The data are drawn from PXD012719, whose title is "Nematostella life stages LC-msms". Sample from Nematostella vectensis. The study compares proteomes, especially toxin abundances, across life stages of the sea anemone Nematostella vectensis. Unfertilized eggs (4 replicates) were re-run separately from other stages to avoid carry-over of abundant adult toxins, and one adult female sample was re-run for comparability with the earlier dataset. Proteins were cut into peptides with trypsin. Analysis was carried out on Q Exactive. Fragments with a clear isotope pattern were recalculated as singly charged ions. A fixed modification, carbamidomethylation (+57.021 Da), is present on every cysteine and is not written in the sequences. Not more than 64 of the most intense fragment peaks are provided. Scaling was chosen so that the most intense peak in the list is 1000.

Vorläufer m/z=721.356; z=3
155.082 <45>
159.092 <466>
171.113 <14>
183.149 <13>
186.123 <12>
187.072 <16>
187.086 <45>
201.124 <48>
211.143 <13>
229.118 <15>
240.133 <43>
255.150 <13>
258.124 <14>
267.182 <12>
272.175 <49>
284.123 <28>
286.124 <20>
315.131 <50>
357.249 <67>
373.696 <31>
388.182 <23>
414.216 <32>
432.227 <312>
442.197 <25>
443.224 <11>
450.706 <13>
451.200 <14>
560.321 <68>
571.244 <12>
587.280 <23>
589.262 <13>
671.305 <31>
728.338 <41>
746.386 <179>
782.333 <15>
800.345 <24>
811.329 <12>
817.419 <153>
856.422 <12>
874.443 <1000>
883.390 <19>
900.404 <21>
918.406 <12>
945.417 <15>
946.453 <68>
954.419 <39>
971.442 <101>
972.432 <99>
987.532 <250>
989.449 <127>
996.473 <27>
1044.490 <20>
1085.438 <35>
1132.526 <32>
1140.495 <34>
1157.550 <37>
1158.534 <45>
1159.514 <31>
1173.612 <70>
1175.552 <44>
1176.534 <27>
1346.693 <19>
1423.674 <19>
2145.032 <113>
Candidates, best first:
#1 (carb)-KESAQTETAWIGAGEKPGMK - highly likely, 90%
PTMs: carbamylation on the N-terminus; Molecular formula: C92H148N26O32S; Calculated monoisotopic mass: 2161.0474 Da; Share of listed intensity explained: 78%; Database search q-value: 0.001; From protein: Gelsolin-like domain-containing protein (NEMVEDRAFT_v1g243391, A7S7K4); Location: 30-49; Neutral mass: 2161.046 Da; Order not shown by the fragments: K1-S3, A4-Q5, T6-T8, G14-E15, P17-K20
Interpreted peaks:
155.082 <45> "int(PG)"
159.092 <466> "imm(W)"
171.113 <14> "int(IG)"
183.149 <13> "unknown"
186.123 <12> "unknown"
187.072 <16> "int(GE)"
187.086 <45> "unknown"
201.124 <48> "unknown"
211.143 <13> "unknown"
229.118 <15> "unknown"
240.133 <43> "unknown"
255.150 <13> "unknown"
258.124 <14> "int(AW)"
267.182 <12> "unknown"
272.175 <49> "unknown"
284.123 <28> "b2-NH3"
286.124 <20> "int(PGM)"
315.131 <50> "int(GAGE)"
357.249 <67> "unknown"
373.696 <31> "y7(2+)"
388.182 <23> "b3"
414.216 <32> "y4-H2O"
432.227 <312> "y4"
442.197 <25> "b4-NH3"
443.224 <11> "unknown"
450.706 <13> "b8-H2O(2+)"
451.200 <14> "b8-NH3(2+)"
560.321 <68> "y5"
571.244 <12> "unknown"
587.280 <23> "b5"
589.262 <13> "unknown"
671.305 <31> "b6-NH3"
728.338 <41> "b14-H2O(2+)"
746.386 <179> "y7"
782.333 <15> "unknown"
800.345 <24> "b7-NH3"
811.329 <12> "unknown"
817.419 <153> "y8"
856.422 <12> "y9-H2O"
874.443 <1000> "y9"
883.390 <19> "unknown"
900.404 <21> "b8-H2O"
918.406 <12> "b8"
945.417 <15> "unknown"
946.453 <68> "unknown"
954.419 <39> "unknown"
971.442 <101> "b9-H2O"
972.432 <99> "b9-NH3"
987.532 <250> "y10"
989.449 <127> "b9"
996.473 <27> "unknown"
1044.490 <20> "unknown"
1085.438 <35> "unknown"
1132.526 <32> "unknown"
1140.495 <34> "unknown"
1157.550 <37> "unknown"
1158.534 <45> "unknown"
1159.514 <31> "unknown"
1173.612 <70> "y11"
1175.552 <44> "b10"
1176.534 <27> "unknown"
1346.693 <19> "unknown"
1423.674 <19> "unknown"
2145.032 <113> "unknown"